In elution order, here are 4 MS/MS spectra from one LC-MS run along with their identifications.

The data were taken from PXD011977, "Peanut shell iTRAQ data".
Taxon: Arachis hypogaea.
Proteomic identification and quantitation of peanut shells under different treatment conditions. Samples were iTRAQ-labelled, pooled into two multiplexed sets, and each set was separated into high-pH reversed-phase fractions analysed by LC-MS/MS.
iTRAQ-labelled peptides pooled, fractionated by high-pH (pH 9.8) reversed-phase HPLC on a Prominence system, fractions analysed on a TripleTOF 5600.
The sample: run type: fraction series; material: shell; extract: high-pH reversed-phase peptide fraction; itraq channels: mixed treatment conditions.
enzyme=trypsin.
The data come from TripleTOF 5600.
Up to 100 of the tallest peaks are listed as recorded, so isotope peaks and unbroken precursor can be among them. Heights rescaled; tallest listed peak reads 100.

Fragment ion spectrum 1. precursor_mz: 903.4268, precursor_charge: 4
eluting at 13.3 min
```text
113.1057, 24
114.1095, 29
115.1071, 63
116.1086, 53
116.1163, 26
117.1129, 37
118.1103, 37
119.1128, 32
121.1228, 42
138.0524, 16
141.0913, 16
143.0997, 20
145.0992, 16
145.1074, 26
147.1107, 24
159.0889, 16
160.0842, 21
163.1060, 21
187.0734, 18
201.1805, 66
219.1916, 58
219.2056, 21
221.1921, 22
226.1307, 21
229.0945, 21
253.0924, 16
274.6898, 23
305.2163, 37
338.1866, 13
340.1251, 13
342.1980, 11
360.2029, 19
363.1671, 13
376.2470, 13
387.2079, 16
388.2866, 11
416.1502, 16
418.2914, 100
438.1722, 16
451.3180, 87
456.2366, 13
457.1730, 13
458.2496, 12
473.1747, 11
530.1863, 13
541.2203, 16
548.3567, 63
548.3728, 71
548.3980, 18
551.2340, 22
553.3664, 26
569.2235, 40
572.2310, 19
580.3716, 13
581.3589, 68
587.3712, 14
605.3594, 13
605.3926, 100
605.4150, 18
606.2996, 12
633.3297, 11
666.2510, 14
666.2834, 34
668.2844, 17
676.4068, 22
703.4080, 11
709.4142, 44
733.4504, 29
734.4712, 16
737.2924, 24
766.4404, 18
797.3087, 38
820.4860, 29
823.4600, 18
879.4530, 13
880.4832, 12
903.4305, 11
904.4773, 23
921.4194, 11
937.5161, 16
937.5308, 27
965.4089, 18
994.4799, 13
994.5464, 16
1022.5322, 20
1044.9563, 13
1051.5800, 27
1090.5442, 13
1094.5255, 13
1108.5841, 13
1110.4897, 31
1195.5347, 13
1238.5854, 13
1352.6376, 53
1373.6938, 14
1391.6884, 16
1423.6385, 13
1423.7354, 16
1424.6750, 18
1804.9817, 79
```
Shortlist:
1) [+304.2054]-LYQGGGGGGGEDAPMGGAHDMPAGGSSDSGAGPK[+304.2054]: secure, 99%
Elemental formula: C135[13C]14H232N44[15N]2O54S2
Explained intensity: 46%
Protein: Heat shock 70 kDa protein (Ahy_B01g055168, A0A445AVC1)
Protein positions: 572-605
Species: Arachis hypogaea
Measured neutral mass: 3609.678 Da
Order not shown by the fragments: E11-D12, P14-D20, P22-S26, S27-D28, G30-A31
Fragment assignments:
| m/z | ion |
|---|---|
| 418.29 | b1 |
| 605.39 | y3 |
| 451.32 | y1 |
| 548.37 | y2 |
| 581.36 | b2 |
| 115.11 | reporter |
| 1352.64 | b12 |
| 116.11 | reporter |
| 709.41 | b3 |
| 121.12 | reporter |
| 117.11 | reporter |
| 118.11 | reporter |
| 119.11 | reporter |
| 1110.49 | b21++ |
| 114.11 | reporter |
| 733.45 | y5 |
| 820.49 | y6 |
| 116.12 | reporter |
| 553.37 | a2 |
| 113.11 | reporter |
| 274.69 | y2++ |
| 229.09 | GGGG internal |
| 1022.53 | y8 |
| 823.46 | b5 |
| 766.44 | b4 |
| 1391.69 | y13 |
| 937.52 | b7 |
| 1373.69 | y13-H2O |
| 1108.58 | b10 |
| 1090.54 | b10-H2O |
| 1044.96 | b20++ |
| 1094.53 | y21++ |
| 880.48 | b6 |

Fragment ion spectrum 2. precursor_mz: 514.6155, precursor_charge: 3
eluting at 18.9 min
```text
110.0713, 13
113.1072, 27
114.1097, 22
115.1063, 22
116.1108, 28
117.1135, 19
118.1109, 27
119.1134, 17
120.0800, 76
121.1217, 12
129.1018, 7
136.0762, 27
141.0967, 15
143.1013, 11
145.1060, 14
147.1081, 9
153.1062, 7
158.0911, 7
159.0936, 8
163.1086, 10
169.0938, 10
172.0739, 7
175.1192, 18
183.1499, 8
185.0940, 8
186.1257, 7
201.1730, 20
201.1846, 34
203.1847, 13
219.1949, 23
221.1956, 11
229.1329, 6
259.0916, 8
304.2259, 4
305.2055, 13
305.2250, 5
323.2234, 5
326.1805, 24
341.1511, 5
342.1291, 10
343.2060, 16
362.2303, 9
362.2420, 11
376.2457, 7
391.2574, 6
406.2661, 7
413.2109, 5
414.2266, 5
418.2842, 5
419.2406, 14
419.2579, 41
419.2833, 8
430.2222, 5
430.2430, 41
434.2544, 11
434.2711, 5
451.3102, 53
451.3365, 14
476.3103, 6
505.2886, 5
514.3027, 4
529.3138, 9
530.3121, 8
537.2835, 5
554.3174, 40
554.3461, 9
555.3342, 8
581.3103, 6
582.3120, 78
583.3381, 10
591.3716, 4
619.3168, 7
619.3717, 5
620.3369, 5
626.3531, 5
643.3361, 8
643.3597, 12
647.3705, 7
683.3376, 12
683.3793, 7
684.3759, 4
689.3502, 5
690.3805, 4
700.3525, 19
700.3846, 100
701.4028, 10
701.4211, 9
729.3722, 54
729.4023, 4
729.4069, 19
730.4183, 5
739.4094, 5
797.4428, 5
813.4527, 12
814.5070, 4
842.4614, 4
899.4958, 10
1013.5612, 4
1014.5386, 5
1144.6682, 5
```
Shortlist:
1) [+304.2054]-GGYFIGNVSPAR: secure, 99%
Elemental formula: C63[13C]7H108N19[15N]O19
Explained intensity: 47%
Measured neutral mass: 1540.825 Da
Order not shown by the fragments: P10-A11
Fragment assignments:
| m/z | ion |
|---|---|
| 700.38 | y7 |
| 582.31 | b3 |
| 430.24 | y4 |
| 419.26 | b2 |
| 554.32 | a3 |
| 116.11 | reporter |
| 113.11 | reporter |
| 118.11 | reporter |
| 136.08 | immonium Y |
| 326.18 | y3-NH3 |
| 114.11 | reporter |
| 115.11 | reporter |
| 117.11 | reporter |
| 175.12 | y1 |
| 119.11 | reporter |
| 343.21 | y3 |
| 643.36 | y6 |
| 121.12 | reporter |
| 683.34 | y7-NH3 |
| 813.45 | y8 |
| 899.50 | b6 |
| 529.31 | y5 |
| 362.23 | b1 |
| 185.09 | SP internal |
| 172.07 | GN internal |
| 158.09 | y1-NH3 |
| 391.26 | a2 |
| 229.13 | y2-NH3 |
| 413.21 | y4-NH3 |
| 729.40 | b4 |
| 842.46 | b5 |

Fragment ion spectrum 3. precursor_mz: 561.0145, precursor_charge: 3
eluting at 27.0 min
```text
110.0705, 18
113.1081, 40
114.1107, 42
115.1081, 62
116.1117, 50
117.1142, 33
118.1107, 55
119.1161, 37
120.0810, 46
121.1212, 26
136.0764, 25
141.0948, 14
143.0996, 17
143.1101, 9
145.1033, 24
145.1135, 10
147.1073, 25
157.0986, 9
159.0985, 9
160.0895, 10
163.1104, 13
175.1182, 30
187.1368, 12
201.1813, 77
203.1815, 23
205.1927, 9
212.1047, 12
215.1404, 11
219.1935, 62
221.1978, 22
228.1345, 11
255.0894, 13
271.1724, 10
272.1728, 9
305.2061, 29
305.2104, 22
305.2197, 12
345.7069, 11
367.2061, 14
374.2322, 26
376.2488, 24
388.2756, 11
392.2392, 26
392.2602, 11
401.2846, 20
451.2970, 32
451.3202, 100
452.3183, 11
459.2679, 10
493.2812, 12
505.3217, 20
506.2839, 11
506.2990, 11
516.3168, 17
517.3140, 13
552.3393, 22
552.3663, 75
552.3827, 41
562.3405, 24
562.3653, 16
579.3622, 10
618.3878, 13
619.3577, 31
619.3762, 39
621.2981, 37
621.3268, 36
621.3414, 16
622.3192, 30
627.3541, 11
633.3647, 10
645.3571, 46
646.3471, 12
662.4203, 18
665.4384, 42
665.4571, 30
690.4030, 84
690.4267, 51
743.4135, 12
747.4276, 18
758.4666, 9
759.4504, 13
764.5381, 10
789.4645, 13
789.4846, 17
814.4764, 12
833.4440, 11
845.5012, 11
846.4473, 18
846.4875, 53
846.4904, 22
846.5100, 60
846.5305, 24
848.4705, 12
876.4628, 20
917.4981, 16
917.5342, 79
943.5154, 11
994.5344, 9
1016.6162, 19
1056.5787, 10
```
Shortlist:
1) [+304.2054]-SLGGAVGAVLTK[+304.2054]: probable, 90%
Elemental formula: C61[13C]14H133N19[15N]2O21
Explained intensity: 36%
Measured neutral mass: 1680.022 Da
Order not shown by the fragments: none
Fragment assignments:
| m/z | ion |
|---|---|
| 451.32 | y1 |
| 690.40 | b5 |
| 917.53 | b8 |
| 552.37 | y2 |
| 115.11 | reporter |
| 118.11 | reporter |
| 116.11 | reporter |
| 114.11 | reporter |
| 113.11 | reporter |
| 619.38 | b4 |
| 119.12 | reporter |
| 117.11 | reporter |
| 665.46 | y3 |
| 121.12 | reporter |
| 392.24 | b1 |
| 846.49 | b7 |
| 305.21 | tag ion |
| 505.32 | b2 |
| 1016.62 | b9 |
| 789.48 | b6 |
| 228.13 | LGG internal |

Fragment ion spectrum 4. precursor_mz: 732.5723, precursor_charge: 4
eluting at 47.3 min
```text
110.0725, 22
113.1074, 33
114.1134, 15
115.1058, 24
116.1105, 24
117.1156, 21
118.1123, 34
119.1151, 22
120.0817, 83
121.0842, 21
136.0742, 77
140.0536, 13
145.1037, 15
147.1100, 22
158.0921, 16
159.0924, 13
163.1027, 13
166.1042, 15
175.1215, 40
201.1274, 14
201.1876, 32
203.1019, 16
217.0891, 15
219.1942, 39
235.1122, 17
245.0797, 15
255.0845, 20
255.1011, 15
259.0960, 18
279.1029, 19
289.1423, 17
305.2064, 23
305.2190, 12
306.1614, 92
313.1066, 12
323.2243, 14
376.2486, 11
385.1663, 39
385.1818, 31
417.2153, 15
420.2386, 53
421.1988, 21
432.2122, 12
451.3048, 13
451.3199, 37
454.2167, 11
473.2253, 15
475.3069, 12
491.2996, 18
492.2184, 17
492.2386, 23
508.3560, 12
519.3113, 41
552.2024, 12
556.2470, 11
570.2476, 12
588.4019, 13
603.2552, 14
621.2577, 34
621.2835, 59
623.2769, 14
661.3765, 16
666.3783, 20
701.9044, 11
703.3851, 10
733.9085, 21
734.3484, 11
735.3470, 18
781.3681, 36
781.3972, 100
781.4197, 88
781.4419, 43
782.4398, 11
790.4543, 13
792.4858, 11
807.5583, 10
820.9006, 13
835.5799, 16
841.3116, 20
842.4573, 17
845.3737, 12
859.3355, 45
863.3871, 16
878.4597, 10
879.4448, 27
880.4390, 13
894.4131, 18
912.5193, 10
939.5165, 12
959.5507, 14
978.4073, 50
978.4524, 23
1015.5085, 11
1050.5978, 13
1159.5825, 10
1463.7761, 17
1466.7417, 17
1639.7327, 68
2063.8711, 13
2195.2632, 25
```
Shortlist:
1) [+304.2054]-DVFDPHGYDSSDFYDEIEADMR: secure, 99%
Elemental formula: C121[13C]7H179N30[15N]O46S
Explained intensity: 37%
Protein: SAP30-binding protein (Ahy_B10g100616, A0A444WXB4)
Protein positions: 295-316
Species: Arachis hypogaea
Measured neutral mass: 2926.260 Da
Order not shown by the fragments: G7-D12, F13-Y14, A19-D20
Fragment assignments:
| m/z | ion |
|---|---|
| 781.40 | b4 |
| 306.16 | y2 |
| 136.07 | immonium Y |
| 1639.73 | b12 |
| 420.24 | b1 |
| 978.41 | y8 |
| 519.31 | b2 |
| 175.12 | y1 |
| 118.11 | reporter |
| 621.26 | y5 |
| 113.11 | reporter |
| 115.11 | reporter |
| 116.11 | reporter |
| 119.12 | reporter |
| 110.07 | immonium H |
| 117.12 | reporter |
| 666.38 | b3 |
| 492.22 | y4 |
| 863.39 | y7 |
| 158.09 | y1-NH3 |
| 114.11 | reporter |
| 603.26 | y5-H2O |
| 845.37 | y7-H2O |
| 1015.51 | b6 |
| 734.35 | y6 |
| 878.46 | b5 |